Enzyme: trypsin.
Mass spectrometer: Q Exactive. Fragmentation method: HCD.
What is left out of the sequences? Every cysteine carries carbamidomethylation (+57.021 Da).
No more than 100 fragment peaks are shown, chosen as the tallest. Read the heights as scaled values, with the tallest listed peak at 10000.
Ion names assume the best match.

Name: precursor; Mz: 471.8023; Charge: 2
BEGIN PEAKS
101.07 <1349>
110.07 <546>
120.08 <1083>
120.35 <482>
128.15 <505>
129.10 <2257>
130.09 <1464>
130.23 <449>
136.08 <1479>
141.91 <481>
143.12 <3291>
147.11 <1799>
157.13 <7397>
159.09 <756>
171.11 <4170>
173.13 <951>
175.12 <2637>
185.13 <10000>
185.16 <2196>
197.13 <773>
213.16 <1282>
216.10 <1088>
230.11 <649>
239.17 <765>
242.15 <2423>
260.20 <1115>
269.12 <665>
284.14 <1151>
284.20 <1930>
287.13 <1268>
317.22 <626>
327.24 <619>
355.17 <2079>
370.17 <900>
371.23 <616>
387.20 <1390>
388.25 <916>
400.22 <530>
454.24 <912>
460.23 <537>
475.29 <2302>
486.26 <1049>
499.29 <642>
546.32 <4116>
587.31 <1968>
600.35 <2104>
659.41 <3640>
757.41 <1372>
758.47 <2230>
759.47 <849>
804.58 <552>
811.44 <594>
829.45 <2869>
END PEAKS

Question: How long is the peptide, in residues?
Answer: The peptide is 9 residues long.

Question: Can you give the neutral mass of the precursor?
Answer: 941.590 Da, i.e. (m/z − 1.00728) × 2.

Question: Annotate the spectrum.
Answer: {"y1 +K": 147.11, "y2 +L": 260.20, "y3 +Q": 388.25, "y4 +S": 475.29, "y5 +A": 546.32, "y6 +L": 659.41, "y7 +V": 758.47, "b2 +LA": 185.13, "b3 +V": 284.20, "y1-H2O": 129.10, "y1-NH3": 130.09, "y3-NH3": 371.23, "a2": 157.13, "VL-CO internal": 185.16, "VL internal": 213.16, "SQ internal": 216.10, "ASQ-H2O internal": 269.12, "ASQ internal": 287.13, "LASQ internal": 400.22, "imm(Q)": 101.07}

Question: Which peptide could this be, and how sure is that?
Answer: LAVLASQLK
How sure: confident, 99%
Likely interfering peptide: IGATPWAVK, 2+, precursor 471.77. Ions: b2 171.11, b3 242.15, y3 317.22, y5 600.35, y8 829.45